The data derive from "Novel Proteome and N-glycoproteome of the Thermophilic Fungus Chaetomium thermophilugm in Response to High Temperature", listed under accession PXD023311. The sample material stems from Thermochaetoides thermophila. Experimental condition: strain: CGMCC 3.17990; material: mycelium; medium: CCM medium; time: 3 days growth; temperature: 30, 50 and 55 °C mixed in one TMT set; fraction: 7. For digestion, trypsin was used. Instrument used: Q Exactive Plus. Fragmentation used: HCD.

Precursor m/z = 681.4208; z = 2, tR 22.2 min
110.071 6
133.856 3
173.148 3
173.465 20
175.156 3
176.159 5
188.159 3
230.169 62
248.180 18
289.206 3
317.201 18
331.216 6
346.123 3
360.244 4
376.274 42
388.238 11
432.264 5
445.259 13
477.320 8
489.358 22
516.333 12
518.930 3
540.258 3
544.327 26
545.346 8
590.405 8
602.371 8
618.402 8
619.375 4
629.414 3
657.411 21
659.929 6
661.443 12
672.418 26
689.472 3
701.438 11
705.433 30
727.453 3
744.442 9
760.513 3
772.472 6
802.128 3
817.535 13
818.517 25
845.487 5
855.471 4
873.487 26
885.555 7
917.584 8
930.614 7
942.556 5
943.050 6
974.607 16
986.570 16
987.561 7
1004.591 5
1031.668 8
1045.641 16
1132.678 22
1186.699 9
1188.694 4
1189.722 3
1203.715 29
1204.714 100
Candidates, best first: {"(+229.16)-SAGVLSEIK(+229.16)": 0.99}
Molecular formula: C55[13C]8H110N12[15N]2O18; Monoisotopic mass: 1360.8332 Da; Error: -4.5 ppm; Intensity explained: 52%; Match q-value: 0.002; Protein: Glucanase (CTHT_0031000, G0S477); Peptide ends: one end was not made by the enzyme
What each peak is: cleaved tag at 230.17 | a1 at 289.21 | b1 at 317.20 | a2 at 360.24 | y1 at 376.27 | b2 at 388.24 | b3 at 445.26 | y2 at 489.36 | a4 at 516.33 | b4 at 544.33 | y3 at 618.40 | a5 at 629.41 | b5 at 657.41 | parent-H2O++ at 672.42 | y4 at 705.43 | b6 at 744.44 | y5 at 818.52 | a7 at 845.49 | b7-H2O at 855.47 | b7 at 873.49 | y6 at 917.58 | y7 at 974.61 | b8 at 986.57 | y8 at 1045.64